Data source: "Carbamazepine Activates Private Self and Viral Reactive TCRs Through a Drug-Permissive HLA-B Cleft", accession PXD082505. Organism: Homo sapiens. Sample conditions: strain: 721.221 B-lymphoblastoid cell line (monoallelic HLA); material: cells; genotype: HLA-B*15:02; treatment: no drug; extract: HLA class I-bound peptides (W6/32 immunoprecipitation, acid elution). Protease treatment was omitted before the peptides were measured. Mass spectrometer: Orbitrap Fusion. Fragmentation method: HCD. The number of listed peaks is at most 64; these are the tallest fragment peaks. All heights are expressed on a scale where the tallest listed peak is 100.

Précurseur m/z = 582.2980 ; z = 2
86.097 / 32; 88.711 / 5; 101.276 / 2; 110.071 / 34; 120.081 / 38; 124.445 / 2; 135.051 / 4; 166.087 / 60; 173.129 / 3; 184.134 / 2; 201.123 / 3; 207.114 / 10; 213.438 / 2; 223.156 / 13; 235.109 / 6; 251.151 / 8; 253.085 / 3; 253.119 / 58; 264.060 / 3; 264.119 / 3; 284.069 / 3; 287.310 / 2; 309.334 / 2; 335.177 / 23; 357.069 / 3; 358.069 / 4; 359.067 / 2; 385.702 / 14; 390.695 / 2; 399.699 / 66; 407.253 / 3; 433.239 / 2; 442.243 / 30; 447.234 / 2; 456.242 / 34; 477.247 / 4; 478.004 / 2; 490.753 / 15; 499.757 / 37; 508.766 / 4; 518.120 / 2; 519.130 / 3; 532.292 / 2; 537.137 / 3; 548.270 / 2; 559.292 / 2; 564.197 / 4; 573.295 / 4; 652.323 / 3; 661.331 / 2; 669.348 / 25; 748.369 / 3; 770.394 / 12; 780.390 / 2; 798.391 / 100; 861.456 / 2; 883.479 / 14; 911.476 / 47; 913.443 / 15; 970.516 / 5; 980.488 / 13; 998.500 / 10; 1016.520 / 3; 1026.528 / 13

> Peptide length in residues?
9 residues in total.

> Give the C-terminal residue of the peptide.
That is phenylalanine (F).

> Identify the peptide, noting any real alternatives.
HIRFDEISF
Reliability: 99%

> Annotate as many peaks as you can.
86.097 [L/I immonium]; 110.071 [H immonium]; 120.081 [F immonium]; 166.087 [y1]; 173.129 [int IS-CO]; 201.123 [int IS]; 223.156 [a2]; 235.109 [y2-H2O]; 251.151 [b2]; 253.119 [y2]; 335.177 [b5(2+)]; 390.695 [b6-H2O(2+)]; 399.699 [b6(2+)]; 407.253 [b3]; 447.234 [b7-H2O(2+)]; 456.242 [b7(2+)]; 490.753 [b8-H2O(2+)]; 499.757 [b8(2+)]; 532.292 [int IRFD]; 573.295 [prec-H2O(2+)]; 652.323 [b5-NH3]; 669.348 [b5]; 770.394 [a6]; 798.391 [b6]; 883.479 [a7]; 911.476 [b7]; 913.443 [y7]; 970.516 [a8]; 980.488 [b8-H2O]; 998.500 [b8]; 1026.528 [y8]

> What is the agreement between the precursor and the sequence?
Calculated m/z 582.2958 implies an error of +3.7 ppm.

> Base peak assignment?
m/z 798.391 is assigned as b6, that is, the first 6 residues (HIRFDE), charge 1+.

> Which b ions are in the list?
b2, b3, b5, b6, b7 and b8.

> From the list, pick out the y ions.
y1, y2, y7 and y8.